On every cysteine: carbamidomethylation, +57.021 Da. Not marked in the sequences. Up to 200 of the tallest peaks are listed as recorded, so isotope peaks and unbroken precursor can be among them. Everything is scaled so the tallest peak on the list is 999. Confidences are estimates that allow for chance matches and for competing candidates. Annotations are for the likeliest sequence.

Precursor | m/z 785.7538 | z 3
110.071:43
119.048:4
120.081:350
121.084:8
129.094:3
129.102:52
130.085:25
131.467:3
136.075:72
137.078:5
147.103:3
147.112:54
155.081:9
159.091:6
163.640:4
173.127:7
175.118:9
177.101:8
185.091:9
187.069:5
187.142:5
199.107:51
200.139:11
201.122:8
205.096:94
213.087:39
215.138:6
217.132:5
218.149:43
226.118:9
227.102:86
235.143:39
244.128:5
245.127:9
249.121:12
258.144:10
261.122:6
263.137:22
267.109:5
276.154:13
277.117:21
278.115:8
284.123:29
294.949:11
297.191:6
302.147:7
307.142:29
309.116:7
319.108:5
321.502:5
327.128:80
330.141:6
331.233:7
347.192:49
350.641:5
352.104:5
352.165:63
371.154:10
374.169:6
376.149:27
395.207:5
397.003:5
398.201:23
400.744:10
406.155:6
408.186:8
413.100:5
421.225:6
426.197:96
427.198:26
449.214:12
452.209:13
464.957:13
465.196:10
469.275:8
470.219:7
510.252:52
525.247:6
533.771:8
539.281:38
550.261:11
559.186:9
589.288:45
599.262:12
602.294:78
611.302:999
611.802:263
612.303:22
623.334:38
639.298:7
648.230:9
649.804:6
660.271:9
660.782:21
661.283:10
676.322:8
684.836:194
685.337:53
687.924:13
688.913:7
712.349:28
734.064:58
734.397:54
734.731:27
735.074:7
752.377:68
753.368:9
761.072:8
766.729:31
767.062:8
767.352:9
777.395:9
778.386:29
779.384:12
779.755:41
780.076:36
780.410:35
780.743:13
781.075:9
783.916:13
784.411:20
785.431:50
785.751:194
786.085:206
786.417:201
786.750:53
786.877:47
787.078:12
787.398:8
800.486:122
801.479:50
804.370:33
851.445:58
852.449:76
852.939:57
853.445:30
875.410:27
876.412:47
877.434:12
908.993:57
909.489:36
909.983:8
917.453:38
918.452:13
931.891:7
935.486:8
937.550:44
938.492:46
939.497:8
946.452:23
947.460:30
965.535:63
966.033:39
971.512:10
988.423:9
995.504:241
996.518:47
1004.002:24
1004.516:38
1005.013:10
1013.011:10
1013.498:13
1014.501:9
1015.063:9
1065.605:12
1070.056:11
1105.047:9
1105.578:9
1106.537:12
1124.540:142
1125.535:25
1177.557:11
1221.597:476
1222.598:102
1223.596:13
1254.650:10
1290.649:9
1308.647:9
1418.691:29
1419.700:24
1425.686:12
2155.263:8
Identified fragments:
147.112 y1 +K
276.154 y2 +E
347.192 y3 +A
510.252 y4 +Y
623.334 y5 +L
752.377 y6 +E
851.445 y7 +V
938.492 y8 +S
995.504 y9 +G
1124.540 y10 +E
1221.597 y11 +P
611.302 y11 2+
684.836 y12 2+ +F
1425.686 y13 +G
1105.047 b20 2+
129.102 y1-H2O
130.085 y1-NH3
258.144 y2-H2O
1106.537 y10-H2O
602.294 y11-H2O 2+
676.322 y12-NH3 2+
155.081 b2-H2O
779.755 p-H2O 3+
780.076 p-NH3 3+
785.751 p 3+
177.101 int FG-CO
187.069 int EG
199.107 int PE-CO
205.096 int FG
217.132 int FP-CO
226.118 int GSV-H2O
227.102 int PE
244.128 int GSV
245.127 int FP
284.123 int PEG
302.147 int GFP
352.165 int FGF
371.154 int PEGS
374.169 int FPE
449.214 int FGFP
599.262 int PEGSVE
120.081 imm. F
136.075 imm. Y
121.084 imm. F isotope
137.078 imm. Y isotope
611.802 y11 2+ isotope
612.303 y11 2+ 2nd isotope
685.337 y12 2+ isotope
780.410 p-NH3 3+ isotope
780.743 p-NH3 3+ 2nd isotope
781.075 p-NH3 3+ 3rd isotope
786.085 p 3+ isotope
786.417 p 3+ 2nd isotope
786.750 p 3+ 3rd isotope
939.497 y8 isotope
1125.535 y10 isotope
1222.598 y11 isotope
1223.596 y11 2nd isotope
Sequence: TAVVQKRFGFPEGSVELYAEK - good
Formula: C108H167N27O32 | Precursor mass error: +5.3 ppm | Bonds covered: 13 of 20 | Source protein: Small ribosomal subunit protein uS3 (RPS3, P23396) | Location: 70-90 | Measured neutral mass: 2354.240 Da

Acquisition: Origin (species): Homo sapiens. These are HCD spectra.